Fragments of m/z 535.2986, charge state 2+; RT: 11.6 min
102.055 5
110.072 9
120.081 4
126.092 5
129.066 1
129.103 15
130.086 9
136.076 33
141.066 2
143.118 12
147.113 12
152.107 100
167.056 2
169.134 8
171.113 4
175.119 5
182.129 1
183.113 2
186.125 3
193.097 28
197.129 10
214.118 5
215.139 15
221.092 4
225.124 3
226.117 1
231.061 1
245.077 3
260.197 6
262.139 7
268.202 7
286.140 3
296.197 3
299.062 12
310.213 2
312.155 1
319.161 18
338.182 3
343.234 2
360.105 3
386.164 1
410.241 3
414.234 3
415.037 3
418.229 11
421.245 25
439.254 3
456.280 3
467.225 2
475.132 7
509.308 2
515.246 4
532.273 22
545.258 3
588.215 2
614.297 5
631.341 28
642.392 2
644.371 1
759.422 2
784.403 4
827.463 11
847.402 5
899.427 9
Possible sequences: {"EIK[+68.0262]VNVGDK": 0.50, "ELK[+68.0262]VNVGDK": 0.50}
I/L variants: identical fragment masses.
Measured neutral mass: 1068.583 Da
Fragment assignments under the best match: 147.113 is y1, 262.139 is y2, 319.161 is y3, 418.229 is y4, 532.273 is y5, 631.341 is y6, 827.463 is y7, 414.234 is y7^2, 439.254 is b3, 129.103 is y1-H2O, 130.086 is y1-NH3, 515.246 is y5-NH3, 225.124 is b2-H2O, 421.245 is b3-H2O, 102.055 is a1, 215.139 is a2, 386.164 is int(NVGD), 410.241 is int(K[+68.0262]VN), 509.308 is int(K[+68.0262]VNV)

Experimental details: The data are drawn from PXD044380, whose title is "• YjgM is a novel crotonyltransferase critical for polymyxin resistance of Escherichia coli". Sample source (organism): Escherichia coli. Sample details: material: whole-cell protein; genotype: wild type; extract: crotonyl-lysine peptide enrichment. Proteins were proteolysed with trypsin. Precursors were fragmented using HCD; instrument: Q Exactive.